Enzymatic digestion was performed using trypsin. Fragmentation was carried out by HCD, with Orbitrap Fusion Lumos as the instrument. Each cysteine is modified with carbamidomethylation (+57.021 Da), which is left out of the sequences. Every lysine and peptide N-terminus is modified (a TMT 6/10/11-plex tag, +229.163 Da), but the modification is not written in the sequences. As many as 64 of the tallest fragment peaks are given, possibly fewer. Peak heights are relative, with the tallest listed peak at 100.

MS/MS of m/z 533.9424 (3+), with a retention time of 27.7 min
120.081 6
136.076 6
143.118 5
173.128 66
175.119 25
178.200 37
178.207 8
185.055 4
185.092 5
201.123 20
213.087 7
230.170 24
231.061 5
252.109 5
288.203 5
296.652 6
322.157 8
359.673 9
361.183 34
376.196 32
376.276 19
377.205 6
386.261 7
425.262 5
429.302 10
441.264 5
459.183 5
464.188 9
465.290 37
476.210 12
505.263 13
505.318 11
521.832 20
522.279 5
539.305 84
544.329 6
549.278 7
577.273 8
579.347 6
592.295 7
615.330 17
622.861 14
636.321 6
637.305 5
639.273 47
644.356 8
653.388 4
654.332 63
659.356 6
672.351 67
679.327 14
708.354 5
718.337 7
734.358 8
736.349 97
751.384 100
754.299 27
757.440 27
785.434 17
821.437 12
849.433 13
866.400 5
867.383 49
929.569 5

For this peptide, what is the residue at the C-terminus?
R, arginine.

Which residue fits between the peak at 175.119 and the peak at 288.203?
Here the gap is 113.084, a match for leucine or isoleucine (L/I) with its residue mass of 113.084.

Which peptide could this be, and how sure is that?
M[+15.9949]QSSGIPDGGHIR
Confidence in the match: very strong

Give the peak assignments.
ion	m/z
y1	175.119
internal-PD-CO	185.092
internal-PD	213.087
intact tag	230.170
internal-GGH	252.109
y2	288.203
y7^2	376.196
b1	377.205
y3	425.262
b2-CH4SO	441.264
internal-PDGGH	464.188
b2	505.263
y5-NH3	522.279
y5	539.305
internal-PDGGHI	577.273
b3	592.295
b4-CH4SO	615.330
y6-H2O	636.321
y6-NH3	637.305
y6	654.332
b5-CH4SO	672.351
b4	679.327
a5	708.354
b5-H2O	718.337
y7-NH3	734.358
b5	736.349
y7	751.384
b6-CH4SO	785.434
a6	821.437
b6	849.433